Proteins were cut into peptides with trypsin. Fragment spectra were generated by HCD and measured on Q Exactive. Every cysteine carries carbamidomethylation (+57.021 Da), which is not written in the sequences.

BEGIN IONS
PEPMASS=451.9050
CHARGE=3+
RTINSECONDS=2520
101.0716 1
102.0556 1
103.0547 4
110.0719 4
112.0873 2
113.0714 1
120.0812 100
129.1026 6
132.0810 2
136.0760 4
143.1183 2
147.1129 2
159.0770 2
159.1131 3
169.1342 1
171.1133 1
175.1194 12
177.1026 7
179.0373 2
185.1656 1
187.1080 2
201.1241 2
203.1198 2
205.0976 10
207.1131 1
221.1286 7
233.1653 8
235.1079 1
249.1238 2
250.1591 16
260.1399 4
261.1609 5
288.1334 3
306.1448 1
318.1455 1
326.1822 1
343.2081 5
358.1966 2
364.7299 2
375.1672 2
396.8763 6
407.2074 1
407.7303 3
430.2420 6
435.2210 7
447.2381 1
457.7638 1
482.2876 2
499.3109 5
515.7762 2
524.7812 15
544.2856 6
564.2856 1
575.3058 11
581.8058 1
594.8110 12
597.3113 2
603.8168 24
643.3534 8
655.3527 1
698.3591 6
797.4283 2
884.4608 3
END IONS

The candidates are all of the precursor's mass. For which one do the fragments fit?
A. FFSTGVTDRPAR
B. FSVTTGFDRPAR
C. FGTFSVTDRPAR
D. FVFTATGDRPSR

Answer C: FGTFSVTDRPAR. b and y ions matched: 7 for A, 7 for B, 11 for C and 2 for D.

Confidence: 0.99
Fragment annotation: Imm-R-NH3 (112.0873), Imm-F (120.0812), int GT (159.0770), int SV-CO (159.1131), y1 (175.1194), a2 (177.1026), int SV (187.1080), int VT (201.1241), b2 (205.0976), int FS-CO (207.1131), int TF-CO (221.1286), int FS (235.1079), int TF (249.1238), y4²⁺ (250.1591), b3-H2O (288.1334), b3 (306.1448), y3-NH3 (326.1822), y3 (343.2081), y6²⁺ (358.1966), y7²⁺ (407.7303), y4-NH3 (482.2876), y4 (499.3109), y9-H2O²⁺ (515.7762), y9²⁺ (524.7812), y10²⁺ (575.3058), y11-H2O²⁺ (594.8110), y5-NH3 (597.3113), y11²⁺ (603.8168), y6-NH3 (698.3591), y7-NH3 (797.4283), y8-NH3 (884.4608)